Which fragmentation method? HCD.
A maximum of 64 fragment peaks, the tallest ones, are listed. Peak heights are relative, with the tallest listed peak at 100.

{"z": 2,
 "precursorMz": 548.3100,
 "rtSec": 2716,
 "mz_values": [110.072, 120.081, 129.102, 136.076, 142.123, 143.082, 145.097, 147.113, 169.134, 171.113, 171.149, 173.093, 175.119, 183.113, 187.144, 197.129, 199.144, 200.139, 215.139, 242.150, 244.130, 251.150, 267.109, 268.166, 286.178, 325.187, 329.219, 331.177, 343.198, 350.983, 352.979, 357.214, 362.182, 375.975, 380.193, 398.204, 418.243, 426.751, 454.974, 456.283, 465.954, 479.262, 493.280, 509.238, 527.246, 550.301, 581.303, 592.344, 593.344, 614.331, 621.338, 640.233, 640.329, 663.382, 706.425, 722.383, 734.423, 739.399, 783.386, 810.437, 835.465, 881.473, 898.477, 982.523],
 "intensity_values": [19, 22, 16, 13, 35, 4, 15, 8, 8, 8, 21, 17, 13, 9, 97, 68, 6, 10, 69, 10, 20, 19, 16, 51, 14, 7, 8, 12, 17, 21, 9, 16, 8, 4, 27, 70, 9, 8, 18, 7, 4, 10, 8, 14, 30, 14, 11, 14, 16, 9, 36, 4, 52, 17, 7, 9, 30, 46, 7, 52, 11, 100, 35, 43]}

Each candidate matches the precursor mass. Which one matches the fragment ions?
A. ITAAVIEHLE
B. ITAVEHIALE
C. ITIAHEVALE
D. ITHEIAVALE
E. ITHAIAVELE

Candidate A. Matches among the b and y ions: 12 for A, 7 for B, 5 for C, 5 for D and 6 for E.

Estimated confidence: 0.90
Labelled peaks:
110.072,H immonium
143.082,internal-AA
145.097,internal-TA-CO
171.113,internal-AV
173.093,internal-TA
187.144,a(2)+
197.129,b(2)-H2O+
215.139,b(2)+
242.150,internal-AAV
244.130,internal-TAA
251.150,internal-HL
267.109,internal-EH
268.166,b(3)-H2O+
286.178,b(3)+
329.219,a(4)+
343.198,internal-TAAV
357.214,b(4)+
380.193,y(3)-H2O+
398.204,y(3)+
456.283,b(5)+
479.262,internal-VIEH
493.280,internal-IEHL
509.238,y(4)-H2O+
527.246,y(4)+
640.329,y(5)+
739.399,y(6)+
810.437,y(7)+
835.465,b(8)+
881.473,y(8)+
982.523,y(9)+